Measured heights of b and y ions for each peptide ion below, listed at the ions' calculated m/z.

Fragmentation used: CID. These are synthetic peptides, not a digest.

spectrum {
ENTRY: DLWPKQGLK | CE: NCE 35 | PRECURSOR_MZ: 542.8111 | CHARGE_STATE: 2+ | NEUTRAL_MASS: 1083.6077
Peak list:
#1 (223.142) 0.1 (y4^2)
#2 (229.118) 3.9 (b2)
#3 (260.197) 1.2 (y2)
#4 (287.190) 1.1 (y5^2)
#5 (317.218) 1.7 (y3)
#6 (320.676) 0.2 (b5^2)
#7 (335.716) 2.1 (y6^2)
#8 (413.216) 0.7 (b7^2)
#9 (415.198) 6.8 (b3)
#10 (428.756) 52.6 (y7^2)
#11 (445.277) 3.4 (y4)
#12 (485.298) 13.2 (y8^2)
#13 (512.250) 2.6 (b4)
#14 (573.372) 3.3 (y5)
#15 (640.345) 0.8 (b5)
#16 (670.425) 100.0 (y6)
#17 (768.404) 1.0 (b6)
#18 (825.425) 0.7 (b7)
#19 (856.504) 11.0 (y7)
#20 (938.509) 2.4 (b8)
#21 (969.588) 0.1 (y8)
}

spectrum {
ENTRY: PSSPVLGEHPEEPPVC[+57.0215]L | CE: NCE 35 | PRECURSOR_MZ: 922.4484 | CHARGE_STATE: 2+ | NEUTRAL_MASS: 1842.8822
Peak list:
#1 (272.124) 1.5 (b3)
#2 (292.133) 6.7 (y2)
#3 (369.177) 1.2 (b4)
#4 (391.201) 1.5 (y3)
#5 (468.245) 2.9 (b5)
#6 (488.254) 4.2 (y4)
#7 (539.255) 2.0 (y9^2)
#8 (581.329) 4.9 (b6)
#9 (585.307) 89.0 (y5)
#10 (603.777) 0.5 (y10^2)
#11 (630.299) 4.1 (b12^2)
#12 (632.287) 1.7 (y11^2)
#13 (638.351) 3.0 (b7)
#14 (678.825) 4.0 (b13^2)
#15 (714.349) 3.9 (y6)
#16 (727.352) 2.0 (b14^2)
#17 (738.364) 2.9 (y13^2)
#18 (767.393) 11.7 (b8)
#19 (776.886) 30.5 (b15^2)
#20 (830.406) 11.4 (y15^2)
#21 (843.392) 10.2 (y7)
#22 (856.901) 35.6 (b16^2)
#23 (873.922) 8.5 (y16^2)
#24 (904.452) 100.0 (b9)
#25 (940.444) 26.2 (y8)
#26 (1001.505) 2.2 (b10)
#27 (1077.503) 15.2 (y9)
#28 (1130.548) 11.0 (b11)
#29 (1206.546) 3.0 (y10)
#30 (1259.590) 92.5 (b12)
#31 (1263.567) 21.3 (y11)
#32 (1356.643) 5.1 (b13)
#33 (1376.651) 7.1 (y12)
#34 (1475.720) 0.5 (y13)
#35 (1552.764) 17.0 (b15)
#36 (1572.773) 2.4 (y14)
#37 (1659.805) 1.8 (y15)
}

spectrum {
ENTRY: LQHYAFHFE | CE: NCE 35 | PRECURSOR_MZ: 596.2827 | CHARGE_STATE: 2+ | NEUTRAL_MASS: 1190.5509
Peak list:
#1 (242.150) 7.9 (b2)
#2 (295.129) 12.4 (y2)
#3 (307.158) 0.1 (b5^2)
#4 (379.209) 10.8 (b3)
#5 (407.182) 0.2 (y6^2)
#6 (432.188) 9.1 (y3)
#7 (449.222) 15.7 (b7^2)
#8 (475.711) 100.0 (y7^2)
#9 (522.756) 37.8 (b8^2)
#10 (539.741) 3.5 (y8^2)
#11 (542.272) 5.9 (b4)
#12 (579.256) 44.1 (y4)
#13 (613.309) 4.3 (b5)
#14 (650.293) 15.0 (y5)
#15 (760.378) 8.0 (b6)
#16 (813.357) 25.2 (y6)
#17 (897.437) 17.0 (b7)
#18 (950.416) 45.1 (y7)
#19 (1044.505) 0.3 (b8)
#20 (1078.474) 0.2 (y8)
}

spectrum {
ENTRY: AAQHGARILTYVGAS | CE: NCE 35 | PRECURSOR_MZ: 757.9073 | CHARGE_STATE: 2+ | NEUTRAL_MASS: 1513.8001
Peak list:
#1 (234.108) 0.5 (y3)
#2 (271.140) 0.5 (b3)
#3 (333.177) 2.6 (y4)
#4 (346.683) 0.5 (b7^2)
#5 (403.225) 1.2 (b8^2)
#6 (408.199) 1.9 (b4)
#7 (459.767) 2.1 (b9^2)
#8 (465.220) 0.8 (b5)
#9 (490.282) 1.1 (y9^2)
#10 (496.240) 3.6 (y5)
#11 (510.291) 10.5 (b10^2)
#12 (536.258) 1.3 (b6)
#13 (554.311) 5.7 (y11^2)
#14 (591.823) 37.5 (b11^2)
#15 (597.288) 5.3 (y6)
#16 (622.841) 3.4 (y12^2)
#17 (641.357) 48.0 (b12^2)
#18 (669.867) 62.2 (b13^2)
#19 (686.870) 3.7 (y13^2)
#20 (692.359) 2.7 (b7)
#21 (705.386) 100.0 (b14^2)
#22 (710.372) 2.8 (y7)
#23 (722.389) 4.3 (y14^2)
#24 (805.443) 3.9 (b8)
#25 (823.456) 0.5 (y8)
#26 (918.527) 14.5 (b9)
#27 (979.557) 1.9 (y9)
#28 (1019.574) 6.1 (b10)
#29 (1050.594) 1.3 (y10)
#30 (1107.616) 4.5 (y11)
#31 (1182.638) 10.0 (b11)
#32 (1244.675) 1.7 (y12)
#33 (1281.706) 3.1 (b12)
#34 (1338.728) 0.5 (b13)
#35 (1409.765) 0.1 (b14)
}

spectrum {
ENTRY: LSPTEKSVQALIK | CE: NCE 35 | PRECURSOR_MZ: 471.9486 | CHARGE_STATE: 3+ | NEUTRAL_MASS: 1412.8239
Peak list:
#1 (147.113) 0.2 (y1)
#2 (187.144) 0.1 (y3^2)
#3 (201.123) 8.0 (b2)
#4 (260.197) 0.2 (y2)
#5 (286.692) 0.1 (y5^2)
#6 (298.176) 0.1 (b3)
#7 (328.684) 0.1 (b6^2)
#8 (336.226) 0.1 (y6^2)
#9 (372.200) 0.1 (b7^2)
#10 (373.281) 0.1 (y3)
#11 (379.742) 0.3 (y7^2)
#12 (399.224) 2.6 (b4)
#13 (421.735) 0.4 (b8^2)
#14 (443.790) 1.6 (y8^2)
#15 (444.318) 0.9 (y4)
#16 (485.764) 0.1 (b9^2)
#17 (508.311) 0.5 (y9^2)
#18 (521.282) 0.1 (b10^2)
#19 (528.266) 0.1 (b5)
#20 (558.835) 1.4 (y10^2)
#21 (572.377) 0.9 (y5)
#22 (577.824) 0.2 (b11^2)
#23 (607.361) 100.0 (y11^2)
#24 (634.366) 0.4 (b12^2)
#25 (650.877) 3.4 (y12^2)
#26 (656.361) 6.1 (b6)
#27 (671.445) 0.1 (y6)
#28 (743.393) 0.1 (b7)
#29 (758.477) 0.3 (y7)
#30 (842.462) 0.1 (b8)
#31 (886.572) 0.1 (y8)
#32 (970.520) 0.1 (b9)
#33 (1015.615) 0.1 (y9)
#34 (1041.557) 0.1 (b10)
#35 (1116.662) 0.1 (y10)
#36 (1154.642) 0.1 (b11)
}

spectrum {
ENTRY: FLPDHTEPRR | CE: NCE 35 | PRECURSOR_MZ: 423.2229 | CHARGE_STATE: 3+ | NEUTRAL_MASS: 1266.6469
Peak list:
#1 (166.114) 0.3 (y2^2)
#2 (175.119) 7.5 (y1)
#3 (214.640) 12.6 (y3^2)
#4 (261.160) 15.4 (b2)
#5 (279.161) 0.7 (y4^2)
#6 (305.653) 0.8 (b5^2)
#7 (329.685) 3.1 (y5^2)
#8 (331.220) 6.6 (y2)
#9 (356.177) 1.3 (b6^2)
#10 (358.213) 4.3 (b3)
#11 (398.215) 7.5 (y6^2)
#12 (469.224) 2.3 (b8^2)
#13 (473.239) 1.7 (b4)
#14 (504.254) 100.0 (y8^2)
#15 (547.275) 3.1 (b9^2)
#16 (557.315) 3.0 (y4)
#17 (658.363) 0.8 (y5)
#18 (711.346) 0.1 (b6)
#19 (840.389) 2.0 (b7)
#20 (910.449) 0.2 (y7)
#21 (1007.502) 0.2 (y8)
}

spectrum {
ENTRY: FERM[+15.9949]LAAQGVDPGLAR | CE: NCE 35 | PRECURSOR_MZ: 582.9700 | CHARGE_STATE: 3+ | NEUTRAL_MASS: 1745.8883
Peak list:
#1 (175.119) 1.7 (y1)
#2 (217.113) 0.2 (b3^2)
#3 (246.156) 3.4 (y2)
#4 (257.161) 14.2 (y5^2)
#5 (277.118) 2.2 (b2)
#6 (314.674) 6.1 (y6^2)
#7 (347.173) 1.3 (b5^2)
#8 (359.240) 2.1 (y3)
#9 (364.208) 2.0 (y7^2)
#10 (382.692) 7.8 (b6^2)
#11 (392.719) 2.8 (y8^2)
#12 (416.262) 7.3 (y4)
#13 (418.210) 19.8 (b7^2)
#14 (433.219) 5.0 (b3)
#15 (456.749) 27.0 (y9^2)
#16 (482.239) 75.0 (b8^2)
#17 (492.267) 10.2 (y10^2)
#18 (510.750) 28.7 (b9^2)
#19 (513.314) 100.0 (y5)
#20 (527.786) 6.1 (y11^2)
#21 (560.284) 36.8 (b10^2)
#22 (617.798) 51.6 (b11^2)
#23 (628.341) 86.9 (y6)
#24 (657.845) 1.3 (y13^2)
#25 (666.324) 1.6 (b12^2)
#26 (693.339) 8.1 (b5)
#27 (727.410) 25.2 (y7)
#28 (735.896) 5.4 (y14^2)
#29 (751.377) 6.0 (b14^2)
#30 (764.376) 20.3 (b6)
#31 (784.431) 77.3 (y8)
#32 (800.417) 1.2 (y15^2)
#33 (835.413) 26.6 (b7)
#34 (912.490) 8.3 (y9)
#35 (963.472) 7.8 (b8)
#36 (983.527) 5.1 (y10)
#37 (1020.493) 3.2 (b9)
#38 (1054.564) 0.3 (y11)
#39 (1119.562) 1.8 (b10)
#40 (1234.589) 2.7 (b11)
}

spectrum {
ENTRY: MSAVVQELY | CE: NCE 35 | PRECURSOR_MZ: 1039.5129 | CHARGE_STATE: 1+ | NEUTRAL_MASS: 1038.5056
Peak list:
#1 (290.117) 0.1 (b3)
#2 (295.165) 0.4 (y2)
#3 (389.185) 2.7 (b4)
#4 (424.208) 0.7 (y3)
#5 (488.254) 4.4 (b5)
#6 (552.266) 11.2 (y4)
#7 (616.312) 10.4 (b6)
#8 (651.335) 6.7 (y5)
#9 (745.355) 30.7 (b7)
#10 (750.403) 1.4 (y6)
#11 (821.440) 2.4 (y7)
#12 (858.439) 100.0 (b8)
#13 (908.472) 0.6 (y8)
}

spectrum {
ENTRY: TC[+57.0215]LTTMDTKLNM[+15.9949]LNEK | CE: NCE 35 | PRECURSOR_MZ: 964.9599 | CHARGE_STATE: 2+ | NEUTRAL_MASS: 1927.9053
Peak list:
#1 (276.155) 1.4 (y2)
#2 (375.170) 16.0 (b3)
#3 (390.198) 11.8 (y3)
#4 (476.217) 11.2 (b4)
#5 (503.273) 11.0 (y8^2)
#6 (503.282) 11.0 (y4)
#7 (577.265) 8.0 (b5)
#8 (583.283) 0.8 (b10^2)
#9 (611.311) 2.6 (y10^2)
#10 (640.305) 0.7 (b11^2)
#11 (650.318) 15.7 (y5)
#12 (676.831) 0.8 (y11^2)
#13 (708.305) 10.1 (b6)
#14 (713.822) 3.4 (b12^2)
#15 (727.355) 9.5 (y12^2)
#16 (764.361) 47.3 (y6)
#17 (770.364) 6.0 (b13^2)
#18 (777.879) 32.8 (y13^2)
#19 (823.332) 33.9 (b7)
#20 (827.386) 9.6 (b14^2)
#21 (834.421) 50.6 (y14^2)
#22 (877.445) 51.3 (y7)
#23 (891.907) 26.9 (b15^2)
#24 (914.436) 6.0 (y15^2)
#25 (924.380) 89.4 (b8)
#26 (1005.540) 23.5 (y8)
#27 (1052.475) 13.3 (b9)
#28 (1106.587) 100.0 (y9)
#29 (1165.559) 40.2 (b10)
#30 (1221.614) 54.6 (y10)
#31 (1279.602) 18.1 (b11)
#32 (1352.655) 36.4 (y11)
#33 (1426.637) 11.7 (b12)
#34 (1453.703) 33.7 (y12)
#35 (1539.722) 13.2 (b13)
#36 (1554.750) 23.9 (y13)
#37 (1653.765) 13.0 (b14)
#38 (1667.834) 5.7 (y14)
#39 (1782.807) 3.9 (b15)
#40 (1827.865) 0.3 (y15)
}

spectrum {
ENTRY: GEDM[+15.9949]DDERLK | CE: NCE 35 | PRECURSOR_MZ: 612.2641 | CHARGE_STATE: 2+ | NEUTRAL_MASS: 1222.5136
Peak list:
#1 (187.071) 2.3 (b2)
#2 (260.197) 3.4 (y2)
#3 (302.098) 8.2 (b3)
#4 (330.687) 2.4 (y5^2)
#5 (388.201) 1.0 (y6^2)
#6 (416.298) 23.8 (y3)
#7 (449.134) 4.0 (b4)
#8 (461.719) 79.5 (y7^2)
#9 (482.669) 3.8 (b8^2)
#10 (519.232) 100.0 (y8^2)
#11 (539.211) 3.6 (b9^2)
#12 (545.341) 50.6 (y4)
#13 (564.161) 15.6 (b5)
#14 (583.753) 1.8 (y9^2)
#15 (660.367) 31.5 (y5)
#16 (679.188) 12.5 (b6)
#17 (775.394) 18.5 (y6)
#18 (808.230) 4.7 (b7)
#19 (922.430) 5.2 (y7)
#20 (964.331) 9.7 (b8)
#21 (1037.457) 5.3 (y8)
#22 (1077.415) 22.0 (b9)
}